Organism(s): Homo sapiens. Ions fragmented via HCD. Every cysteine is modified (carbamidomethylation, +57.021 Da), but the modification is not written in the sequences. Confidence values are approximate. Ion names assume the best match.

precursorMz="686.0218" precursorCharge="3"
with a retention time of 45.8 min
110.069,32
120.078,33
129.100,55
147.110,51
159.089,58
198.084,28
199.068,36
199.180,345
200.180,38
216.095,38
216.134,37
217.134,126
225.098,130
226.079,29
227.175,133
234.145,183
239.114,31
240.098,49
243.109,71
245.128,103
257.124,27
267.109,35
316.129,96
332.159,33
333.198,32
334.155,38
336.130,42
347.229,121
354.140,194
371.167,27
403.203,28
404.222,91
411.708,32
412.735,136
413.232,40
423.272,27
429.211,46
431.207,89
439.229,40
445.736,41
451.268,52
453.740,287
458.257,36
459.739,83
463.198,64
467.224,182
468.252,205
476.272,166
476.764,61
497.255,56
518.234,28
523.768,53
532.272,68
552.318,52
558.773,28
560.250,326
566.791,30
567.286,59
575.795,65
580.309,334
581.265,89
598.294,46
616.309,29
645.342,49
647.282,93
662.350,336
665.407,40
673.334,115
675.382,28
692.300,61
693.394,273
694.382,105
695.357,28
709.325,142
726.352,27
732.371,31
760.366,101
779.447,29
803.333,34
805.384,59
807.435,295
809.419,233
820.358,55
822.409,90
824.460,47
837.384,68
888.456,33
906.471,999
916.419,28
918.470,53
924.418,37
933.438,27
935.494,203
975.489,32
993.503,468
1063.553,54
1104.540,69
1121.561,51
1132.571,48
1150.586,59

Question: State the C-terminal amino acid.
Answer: That is lysine (K).

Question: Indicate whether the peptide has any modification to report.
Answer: No modification to report.

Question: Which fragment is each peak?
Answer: {"y7": 906.471, "y8": 993.503, "a2": 199.180, "y5": 662.350, "b5": 580.309, "int(PFWE)": 560.250, "b7": 807.435, "y7^2": 453.740, "b6": 693.394, "y6": 809.419, "b8^2": 468.252, "b8": 935.494, "int(SHE)": 354.140, "y2": 234.145, "int(ISHE)": 467.224, "y4": 476.272, "b2": 227.175, "int(SH)": 225.098, "b4-18^2": 217.134, "y3": 347.229, "y11-18^2": 673.334, "int(PF)": 245.128, "int(PFWEIS)": 760.366, "int(WE)": 316.129, "b7^2": 404.222, "int(PFW)": 431.207, "b8-17^2": 459.739, "int(NQ)": 243.109, "y9-17": 1104.540, "b10^2": 575.795, "int(FWE)": 463.198, "b10-17^2": 567.286, "b10": 1150.586, "y8^2": 497.255, "b9": 1063.553, "b9-17^2": 523.768, "b8-17": 918.470, "a5": 552.318, "b4": 451.268, "y9": 1121.561, "b10-18": 1132.571, "int(WEI)": 429.211, "int(SHE-18)": 336.130, "int(FW)": 334.155, "y2-18": 216.134, "y4-18": 458.257, "int(HE)": 267.109, "int(SPF)": 332.159, "y7-18": 888.456, "imm. F": 120.078, "imm. H": 110.069, "y8-18": 975.489, "int(HE-28)": 239.114, "b10-18^2": 566.791, "y10-18^2": 616.309, "b6-18": 675.382, "int(QQ)": 257.124, "int(NQQ)": 371.167, "a4": 423.272}

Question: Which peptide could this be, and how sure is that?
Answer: IISHEINQQSPFWEISK (0.99)

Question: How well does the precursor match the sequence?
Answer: Error +0.5 ppm vs. calculated m/z 686.0215.

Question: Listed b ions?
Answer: b2, b4, b5, b6, b7, b8, b9 and b10.

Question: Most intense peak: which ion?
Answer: It is y7 at m/z 906.471: the last 7 residues (PFWEISK), charge 1+.

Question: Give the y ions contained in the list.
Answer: y2, y3, y4, y5, y6, y7, y8 and y9.